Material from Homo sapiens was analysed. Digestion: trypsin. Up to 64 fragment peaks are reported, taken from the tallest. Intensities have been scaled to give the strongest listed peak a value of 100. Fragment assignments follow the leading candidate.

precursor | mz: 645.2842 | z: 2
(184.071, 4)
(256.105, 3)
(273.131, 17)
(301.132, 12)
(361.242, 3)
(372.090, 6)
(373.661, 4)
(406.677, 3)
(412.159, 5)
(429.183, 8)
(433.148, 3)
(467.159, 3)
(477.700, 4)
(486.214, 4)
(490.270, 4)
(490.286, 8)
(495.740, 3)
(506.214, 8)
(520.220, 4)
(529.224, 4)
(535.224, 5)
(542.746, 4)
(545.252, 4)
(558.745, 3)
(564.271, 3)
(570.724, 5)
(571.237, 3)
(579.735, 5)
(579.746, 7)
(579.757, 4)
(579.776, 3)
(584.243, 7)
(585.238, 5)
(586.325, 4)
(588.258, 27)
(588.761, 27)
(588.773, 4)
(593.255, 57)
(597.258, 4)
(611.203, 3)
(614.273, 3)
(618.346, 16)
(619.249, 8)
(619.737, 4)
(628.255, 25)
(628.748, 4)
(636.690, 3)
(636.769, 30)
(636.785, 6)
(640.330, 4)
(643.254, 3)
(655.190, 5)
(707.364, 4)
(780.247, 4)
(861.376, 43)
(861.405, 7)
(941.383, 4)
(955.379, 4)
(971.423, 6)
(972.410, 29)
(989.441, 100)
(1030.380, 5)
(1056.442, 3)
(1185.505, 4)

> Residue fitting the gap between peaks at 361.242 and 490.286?
Spacing 129.044 -> glutamate (E), residue mass 129.043.

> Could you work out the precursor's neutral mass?
Computed: 1288.554 Da. Method: (m/z − 1.00728) × 2.

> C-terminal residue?
K (lysine).

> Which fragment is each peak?
989.441: y7, 861.376: y6, 636.769: precursor-17(2+), 972.410: y7-17, 588.761: y8(2+)+i, 588.258: y8(2+), 273.131: a2, 618.346: y5, 301.132: b2, 429.183: b3, 490.286: y4, 579.746: y8-17(2+), 971.423: y7-18, 655.190: b4-17, 412.159: b3-17, 1030.380: b7, 486.214: y7-18(2+), 361.242: y3

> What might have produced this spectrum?
NWQY[+79.9663]QETIK [very strong]